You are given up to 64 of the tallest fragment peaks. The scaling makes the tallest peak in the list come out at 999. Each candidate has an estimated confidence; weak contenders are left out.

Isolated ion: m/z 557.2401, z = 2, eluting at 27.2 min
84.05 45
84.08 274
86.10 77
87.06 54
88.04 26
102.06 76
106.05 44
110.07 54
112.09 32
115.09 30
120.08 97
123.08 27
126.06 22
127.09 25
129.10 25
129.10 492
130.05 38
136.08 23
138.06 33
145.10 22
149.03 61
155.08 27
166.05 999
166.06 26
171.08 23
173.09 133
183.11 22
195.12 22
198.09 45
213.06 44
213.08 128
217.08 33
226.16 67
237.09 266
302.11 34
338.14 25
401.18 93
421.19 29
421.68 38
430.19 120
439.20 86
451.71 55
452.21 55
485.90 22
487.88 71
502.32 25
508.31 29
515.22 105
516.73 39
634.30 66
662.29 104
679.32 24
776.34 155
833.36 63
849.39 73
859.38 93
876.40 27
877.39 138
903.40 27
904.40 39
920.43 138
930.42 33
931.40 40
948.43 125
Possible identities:
1) REDNFNTAM[+15.9949] [very strong, 99%]
Modified residues: oxidation on M9
Molecular formula: C44H68N14O18S
Error: +8.9 ppm
Intensity explained: 58%
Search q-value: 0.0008
Protein: Exosome RNA helicase MTR4 (MTREX, P42285)
Protein positions: 339-347
Ion assignments: imm(E-H2O) = 84.05 | imm(N) = 87.06 | imm(D) = 88.04 | imm(E) = 102.06 | imm(R-NH3) = 112.09 | imm(F) = 120.08 | y(1) = 166.05 | y(2)-CH4SO = 173.09 | y(2) = 237.09 | y(3) = 338.14 | b(3) = 401.18 | b(7)-H2O++ = 430.19 | b(7)++ = 439.20 | b(4) = 515.22 | a(5) = 634.30 | b(5) = 662.29 | b(6) = 776.34 | a(7) = 849.39 | b(7)-H2O = 859.38 | b(7) = 877.39 | a(8) = 920.43 | b(8)-H2O = 930.42 | b(8)-NH3 = 931.40 | b(8) = 948.43

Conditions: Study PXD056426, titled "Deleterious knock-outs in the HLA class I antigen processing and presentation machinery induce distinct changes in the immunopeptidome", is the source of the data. Species of origin: Homo sapiens. Sample conditions: strain: HAP1; material: cultured cells; extract: HLA class I immunopeptides (W6/32 immunoprecipitation). Digestion enzyme: none used. Spectra were acquired by HCD fragmentation; the instrument was Q Exactive HF.